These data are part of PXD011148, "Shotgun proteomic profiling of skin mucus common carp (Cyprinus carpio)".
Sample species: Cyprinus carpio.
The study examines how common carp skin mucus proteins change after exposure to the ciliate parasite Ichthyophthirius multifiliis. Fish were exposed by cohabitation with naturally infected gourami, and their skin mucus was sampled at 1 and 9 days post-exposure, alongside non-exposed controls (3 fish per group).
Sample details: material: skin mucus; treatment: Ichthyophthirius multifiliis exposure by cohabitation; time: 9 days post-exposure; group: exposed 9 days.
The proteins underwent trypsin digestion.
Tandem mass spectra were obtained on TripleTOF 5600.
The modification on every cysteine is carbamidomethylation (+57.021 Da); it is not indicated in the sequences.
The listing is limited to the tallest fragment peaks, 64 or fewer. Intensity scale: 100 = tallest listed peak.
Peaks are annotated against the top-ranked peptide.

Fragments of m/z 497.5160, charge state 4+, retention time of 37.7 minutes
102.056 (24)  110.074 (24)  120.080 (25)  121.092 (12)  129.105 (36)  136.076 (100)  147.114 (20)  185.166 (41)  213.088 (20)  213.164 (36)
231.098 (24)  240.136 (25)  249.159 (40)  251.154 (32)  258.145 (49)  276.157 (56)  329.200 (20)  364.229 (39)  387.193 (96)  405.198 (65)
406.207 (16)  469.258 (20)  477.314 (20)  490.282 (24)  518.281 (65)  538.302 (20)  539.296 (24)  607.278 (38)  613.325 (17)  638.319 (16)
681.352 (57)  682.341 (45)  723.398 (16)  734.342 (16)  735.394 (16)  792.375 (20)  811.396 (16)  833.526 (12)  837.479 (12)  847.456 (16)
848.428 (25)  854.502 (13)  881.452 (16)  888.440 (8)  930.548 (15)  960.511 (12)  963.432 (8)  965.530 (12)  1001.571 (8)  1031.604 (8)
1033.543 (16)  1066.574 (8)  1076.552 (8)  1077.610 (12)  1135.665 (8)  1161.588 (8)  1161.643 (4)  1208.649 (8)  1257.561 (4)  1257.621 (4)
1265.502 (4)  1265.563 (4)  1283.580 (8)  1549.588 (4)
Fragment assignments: 136.076 imm(Y); 387.193 y3-H2O; 518.281 y4; 405.198 y3; 681.352 y5; 276.157 y2; 258.145 y2-H2O; 185.166 a2; 231.098 internal-TE; 102.056 imm(E); 110.074 imm(H); 147.114 y1; 213.088 internal-TE-H2O; 792.375 y6-H2O; 735.394 b12^2; 847.456 b14-H2O^2; 930.548 b8-H2O; 833.526 b7; 1283.580 y10; 1265.563 y10-H2O
Peptide call: VILHLKEDQTEYIEEK
Probability correct: 90%
Chemical formula: C89H143N21O30
Theoretical neutral mass: 1986.0310 Da
Intensity explained: 49%
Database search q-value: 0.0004
Neutral mass: 1986.035 Da
Stretches of unproven order: V1-K6, D8-E11